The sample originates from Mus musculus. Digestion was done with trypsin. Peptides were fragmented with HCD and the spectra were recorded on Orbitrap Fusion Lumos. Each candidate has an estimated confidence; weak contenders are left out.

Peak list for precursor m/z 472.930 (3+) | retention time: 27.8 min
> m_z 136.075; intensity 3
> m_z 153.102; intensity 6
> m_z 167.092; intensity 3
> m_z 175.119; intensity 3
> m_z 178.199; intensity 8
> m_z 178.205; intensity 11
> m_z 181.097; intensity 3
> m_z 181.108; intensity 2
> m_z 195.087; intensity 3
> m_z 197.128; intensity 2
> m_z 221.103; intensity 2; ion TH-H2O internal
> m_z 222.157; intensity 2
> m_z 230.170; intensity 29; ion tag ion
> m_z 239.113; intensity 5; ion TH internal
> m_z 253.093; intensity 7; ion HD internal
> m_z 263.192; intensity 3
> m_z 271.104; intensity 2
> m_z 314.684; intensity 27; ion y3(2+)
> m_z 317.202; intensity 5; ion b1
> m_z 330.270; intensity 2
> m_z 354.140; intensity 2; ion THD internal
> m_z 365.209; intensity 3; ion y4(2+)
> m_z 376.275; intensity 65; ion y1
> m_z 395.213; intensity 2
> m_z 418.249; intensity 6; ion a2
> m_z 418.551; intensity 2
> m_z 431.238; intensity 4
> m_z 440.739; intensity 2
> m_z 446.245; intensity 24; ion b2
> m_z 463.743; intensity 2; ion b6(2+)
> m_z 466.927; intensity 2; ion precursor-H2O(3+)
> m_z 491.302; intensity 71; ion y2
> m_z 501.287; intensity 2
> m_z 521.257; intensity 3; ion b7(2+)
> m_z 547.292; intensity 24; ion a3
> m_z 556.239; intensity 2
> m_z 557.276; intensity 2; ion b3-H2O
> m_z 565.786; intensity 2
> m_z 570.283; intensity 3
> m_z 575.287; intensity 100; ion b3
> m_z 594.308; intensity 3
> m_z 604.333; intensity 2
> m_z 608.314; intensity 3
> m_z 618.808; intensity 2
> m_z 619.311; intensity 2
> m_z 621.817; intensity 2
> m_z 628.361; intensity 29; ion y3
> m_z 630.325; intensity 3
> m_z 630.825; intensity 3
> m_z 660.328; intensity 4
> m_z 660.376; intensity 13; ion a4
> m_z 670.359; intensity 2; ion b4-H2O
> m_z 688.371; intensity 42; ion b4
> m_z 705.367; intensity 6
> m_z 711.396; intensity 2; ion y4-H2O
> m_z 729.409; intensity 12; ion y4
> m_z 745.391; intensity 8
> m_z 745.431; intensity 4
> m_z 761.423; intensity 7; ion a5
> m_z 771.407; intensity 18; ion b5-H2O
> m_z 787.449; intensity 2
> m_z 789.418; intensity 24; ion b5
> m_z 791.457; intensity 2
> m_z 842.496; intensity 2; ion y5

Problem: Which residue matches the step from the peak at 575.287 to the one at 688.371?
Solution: The interval measures 113.084 and matches leucine or isoleucine (L/I), residue mass 113.084.

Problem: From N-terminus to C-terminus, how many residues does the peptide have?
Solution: It contains 8 residues.

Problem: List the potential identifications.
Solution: (+229.16)-SEEITHDK(+229.16)
Confidence: 99%
Close rivals: -

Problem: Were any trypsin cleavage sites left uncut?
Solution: No missed cleavages.

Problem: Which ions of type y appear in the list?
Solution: y1, y2, y3, y4 and y5.